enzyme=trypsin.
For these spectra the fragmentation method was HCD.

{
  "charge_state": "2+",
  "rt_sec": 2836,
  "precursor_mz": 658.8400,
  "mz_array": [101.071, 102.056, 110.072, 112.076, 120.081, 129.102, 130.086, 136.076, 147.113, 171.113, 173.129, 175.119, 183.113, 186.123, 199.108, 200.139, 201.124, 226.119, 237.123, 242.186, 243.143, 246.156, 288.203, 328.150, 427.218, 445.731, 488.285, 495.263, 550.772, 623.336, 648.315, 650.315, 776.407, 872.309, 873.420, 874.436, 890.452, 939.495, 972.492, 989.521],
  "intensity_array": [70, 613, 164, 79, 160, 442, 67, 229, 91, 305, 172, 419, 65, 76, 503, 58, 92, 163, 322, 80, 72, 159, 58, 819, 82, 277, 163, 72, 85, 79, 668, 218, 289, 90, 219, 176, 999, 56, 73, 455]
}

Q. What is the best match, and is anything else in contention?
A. (+42.01)-GLDVNKC(+57.02)EIAR
Probability correct: 0.90

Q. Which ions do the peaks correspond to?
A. 890.45 y7 | 328.15 b3 | 648.32 y5 | 102.06 immonium E | 989.52 y8 | 175.12 y1 | 776.41 y6 | 445.73 y7++ | 873.42 y7-NH3 | 650.32 p-NH3++ | 488.29 y4 | 246.16 y2 | 427.22 b4 | 972.49 y8-NH3 | 495.26 y8++ | 243.14 internal-NK

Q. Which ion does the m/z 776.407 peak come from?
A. The m/z 776.407 peak is y6, meaning the last 6 residues (KCEIAR), charge 1+.

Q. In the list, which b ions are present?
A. b3 and b4.

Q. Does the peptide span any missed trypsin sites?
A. The count is 1, after K6.

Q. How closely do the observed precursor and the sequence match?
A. The error is +7.6 ppm, given a calculated m/z of 658.8350.